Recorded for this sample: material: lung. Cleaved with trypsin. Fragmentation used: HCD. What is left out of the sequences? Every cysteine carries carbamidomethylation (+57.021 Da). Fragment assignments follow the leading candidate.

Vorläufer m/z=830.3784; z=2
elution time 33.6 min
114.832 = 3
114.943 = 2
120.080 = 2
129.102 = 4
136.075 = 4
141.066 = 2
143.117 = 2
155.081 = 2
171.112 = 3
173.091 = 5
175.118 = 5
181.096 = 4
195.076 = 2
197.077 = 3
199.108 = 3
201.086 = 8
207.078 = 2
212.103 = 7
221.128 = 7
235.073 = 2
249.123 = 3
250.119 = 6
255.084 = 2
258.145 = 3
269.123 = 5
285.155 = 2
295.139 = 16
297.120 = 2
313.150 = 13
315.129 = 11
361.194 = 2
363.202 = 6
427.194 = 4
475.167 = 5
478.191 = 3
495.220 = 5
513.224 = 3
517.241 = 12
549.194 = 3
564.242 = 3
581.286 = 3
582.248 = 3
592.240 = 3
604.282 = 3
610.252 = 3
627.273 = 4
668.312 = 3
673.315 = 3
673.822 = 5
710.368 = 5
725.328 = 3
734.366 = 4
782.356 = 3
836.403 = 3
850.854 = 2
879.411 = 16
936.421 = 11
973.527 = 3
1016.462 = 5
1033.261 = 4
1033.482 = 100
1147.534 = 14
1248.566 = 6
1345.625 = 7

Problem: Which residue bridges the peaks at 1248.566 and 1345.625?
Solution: Difference 97.059, in line with proline (P) (residue mass 97.053).

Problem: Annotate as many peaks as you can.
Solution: 175.118: y1 +R; 361.194: y2 +W; 581.286: y4 +GY; 668.312: y5 +S; 725.328: y6 +G; 782.356: y7 +G; 879.411: y8 +P; 936.421: y9 +G; 1033.482: y10 +P; 517.241: y10^2; 1147.534: y11 +N; 1248.566: y12 +T; 1345.625: y13 +P; 673.315: y13^2; 201.086: b2 +AE; 315.129: b3 +N; 513.224: b5 +PT; 627.273: b6 +N; 1016.462: y10-17; 297.120: b3-18; 495.220: b5-18; 610.252: b6-17; 173.091: a2; 155.081: int(PG); 171.112: int(PT-28); 181.096: int(PT-18); 199.108: int(PT); 212.103: int(NP); 269.123: int(NPG); 295.139: int(NPT-18); 313.150: int(NPT); 427.194: int(NPTN); 136.075: imm(Y)

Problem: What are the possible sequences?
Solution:
1) AENPTNPGPGGSGYWR - very strong, 99%

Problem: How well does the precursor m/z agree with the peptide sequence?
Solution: From the calculated m/z, 830.3791, an error of -0.9 ppm follows.